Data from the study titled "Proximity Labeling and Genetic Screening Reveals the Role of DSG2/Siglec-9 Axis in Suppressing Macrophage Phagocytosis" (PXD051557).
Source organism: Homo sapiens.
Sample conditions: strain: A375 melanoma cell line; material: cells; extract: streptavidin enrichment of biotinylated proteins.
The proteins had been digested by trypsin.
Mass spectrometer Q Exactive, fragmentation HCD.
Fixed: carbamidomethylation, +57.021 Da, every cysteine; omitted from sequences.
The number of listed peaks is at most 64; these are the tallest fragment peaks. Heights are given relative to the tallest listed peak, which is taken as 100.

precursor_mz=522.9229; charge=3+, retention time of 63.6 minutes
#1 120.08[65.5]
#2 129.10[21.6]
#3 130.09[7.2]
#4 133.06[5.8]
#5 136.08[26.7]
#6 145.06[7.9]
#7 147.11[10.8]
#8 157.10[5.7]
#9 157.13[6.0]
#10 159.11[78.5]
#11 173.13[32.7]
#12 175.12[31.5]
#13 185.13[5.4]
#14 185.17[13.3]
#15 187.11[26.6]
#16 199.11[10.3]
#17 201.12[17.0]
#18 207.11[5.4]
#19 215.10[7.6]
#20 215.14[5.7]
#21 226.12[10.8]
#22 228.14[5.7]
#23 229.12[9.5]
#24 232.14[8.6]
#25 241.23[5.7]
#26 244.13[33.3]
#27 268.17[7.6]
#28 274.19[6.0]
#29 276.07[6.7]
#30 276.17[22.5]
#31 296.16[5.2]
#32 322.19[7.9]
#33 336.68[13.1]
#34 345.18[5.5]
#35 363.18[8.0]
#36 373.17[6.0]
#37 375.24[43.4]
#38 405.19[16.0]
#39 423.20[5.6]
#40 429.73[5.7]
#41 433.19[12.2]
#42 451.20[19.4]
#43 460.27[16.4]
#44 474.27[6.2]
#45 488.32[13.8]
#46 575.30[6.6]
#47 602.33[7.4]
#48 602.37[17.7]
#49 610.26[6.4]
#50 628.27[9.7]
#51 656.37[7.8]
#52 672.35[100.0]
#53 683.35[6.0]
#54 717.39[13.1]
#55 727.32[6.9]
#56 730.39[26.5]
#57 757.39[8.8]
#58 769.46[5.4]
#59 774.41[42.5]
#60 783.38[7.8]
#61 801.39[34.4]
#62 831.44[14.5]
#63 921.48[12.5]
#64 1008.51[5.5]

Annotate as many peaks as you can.
mz,ion
175.12,y(1)
276.17,y(2)
375.24,y(3)
488.32,y(4)
602.37,y(5)
717.39,y(6)
774.41,y(7)
921.48,y(8)
1008.51,y(9)
187.11,b(2)
244.13,b(3)
757.39,y(7)-17
226.12,b(3)-18
628.27,b(9)-18
159.11,a(2)
129.10,internal VG-28
145.06,internal GS
157.10,internal VG
173.13,internal VT-28
201.12,internal VT
228.14,internal NL
120.08,imm. F

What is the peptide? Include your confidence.
SVGGSGGGSFGDNLVTR
Conf.: 0.99

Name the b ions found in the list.
b2 and b3.

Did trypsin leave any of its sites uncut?
No.